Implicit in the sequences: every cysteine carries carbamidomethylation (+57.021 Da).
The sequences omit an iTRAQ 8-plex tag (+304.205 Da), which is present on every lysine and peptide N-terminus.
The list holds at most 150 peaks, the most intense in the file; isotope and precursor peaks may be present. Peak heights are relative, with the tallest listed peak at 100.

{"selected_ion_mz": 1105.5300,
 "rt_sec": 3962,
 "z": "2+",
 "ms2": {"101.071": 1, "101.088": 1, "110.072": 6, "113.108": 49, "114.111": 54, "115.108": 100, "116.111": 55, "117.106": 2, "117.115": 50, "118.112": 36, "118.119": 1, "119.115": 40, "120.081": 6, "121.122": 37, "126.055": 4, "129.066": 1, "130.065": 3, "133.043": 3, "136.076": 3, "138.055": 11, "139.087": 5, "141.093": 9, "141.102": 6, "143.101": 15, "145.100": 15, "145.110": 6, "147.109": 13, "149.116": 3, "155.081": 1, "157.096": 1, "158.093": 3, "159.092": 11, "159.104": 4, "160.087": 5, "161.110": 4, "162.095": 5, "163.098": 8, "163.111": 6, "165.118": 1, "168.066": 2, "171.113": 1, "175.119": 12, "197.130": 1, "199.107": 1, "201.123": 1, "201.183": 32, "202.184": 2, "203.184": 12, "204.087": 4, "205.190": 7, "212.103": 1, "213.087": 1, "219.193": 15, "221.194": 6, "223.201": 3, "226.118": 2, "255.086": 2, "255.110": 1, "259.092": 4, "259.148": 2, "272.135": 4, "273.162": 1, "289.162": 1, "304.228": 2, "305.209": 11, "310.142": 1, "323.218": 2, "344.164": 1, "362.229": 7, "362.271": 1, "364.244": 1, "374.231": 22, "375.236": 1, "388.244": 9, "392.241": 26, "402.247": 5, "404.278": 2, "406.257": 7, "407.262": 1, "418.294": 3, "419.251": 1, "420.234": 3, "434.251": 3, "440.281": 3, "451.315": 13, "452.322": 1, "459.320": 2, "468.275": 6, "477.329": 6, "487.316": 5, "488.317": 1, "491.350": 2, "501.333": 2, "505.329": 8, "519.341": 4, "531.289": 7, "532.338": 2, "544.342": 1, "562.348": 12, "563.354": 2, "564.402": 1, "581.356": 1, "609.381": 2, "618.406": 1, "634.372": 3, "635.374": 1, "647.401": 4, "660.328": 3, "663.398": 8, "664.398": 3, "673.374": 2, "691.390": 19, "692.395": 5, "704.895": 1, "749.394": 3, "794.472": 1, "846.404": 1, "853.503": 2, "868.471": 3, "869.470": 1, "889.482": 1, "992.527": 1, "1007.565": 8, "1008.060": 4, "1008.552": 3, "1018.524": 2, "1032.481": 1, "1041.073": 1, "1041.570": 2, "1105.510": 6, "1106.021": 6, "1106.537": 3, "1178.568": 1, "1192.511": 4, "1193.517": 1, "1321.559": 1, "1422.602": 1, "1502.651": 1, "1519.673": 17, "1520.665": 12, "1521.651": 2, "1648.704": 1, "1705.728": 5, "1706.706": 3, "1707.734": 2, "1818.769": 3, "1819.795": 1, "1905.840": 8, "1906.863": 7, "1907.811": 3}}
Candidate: SLGEPTECWWEEINR (prob. 99%)
Calculated mass: 2209.0417 Da
Intensity explained: 60%
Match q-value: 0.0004
Source protein: Dermatopontin (DPT, Q07507)
Measured neutral mass: 2209.045 Da
Residues whose order the peaks leave open: none
Peak labels:
- tag reporter, 113.108
- tag reporter, 114.111
- tag reporter, 115.108
- tag reporter, 116.111
- tag reporter, 117.106
- tag reporter, 117.115
- tag reporter, 118.112
- tag reporter, 118.119
- tag reporter, 119.115
- tag reporter, 121.122
- immonium C(cam), 133.043
- y(1)-NH3, 158.093
- immonium W, 159.092
- y(1), 175.119
- y(2)-NH3, 272.135
- y(2), 289.162
- whole tag, 305.209
- a(1), 364.244
- b(1), 392.241
- y(3), 402.247
- a(2), 477.329
- b(2)-H2O, 487.316
- b(2)-H2O iso1, 488.317
- b(2), 505.329
- y(4), 531.289
- b(3)-H2O, 544.342
- b(3), 562.348
- b(3) iso1, 563.354
- y(5), 660.328
- a(4), 663.398
- a(4) iso1, 664.398
- b(4)-H2O, 673.374
- b(4), 691.390
- b(4) iso1, 692.395
- y(6), 846.404
- b(6), 889.482
- b(7), 1018.524
- y(7), 1032.481
- b(8), 1178.568
- y(8), 1192.511
- y(8) iso1, 1193.517
- y(9), 1321.559
- y(10), 1422.602
- y(11)-NH3, 1502.651
- y(11), 1519.673
- y(11) iso1, 1520.665
- y(12), 1648.704
- y(13), 1705.728
- y(14), 1818.769

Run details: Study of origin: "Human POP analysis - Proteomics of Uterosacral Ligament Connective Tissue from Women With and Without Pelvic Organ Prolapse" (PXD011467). Organism of origin: Homo sapiens. Sample conditions: material: uterosacral ligament connective tissue. Digestion of the proteins employed trypsin. Instrument | Q Exactive.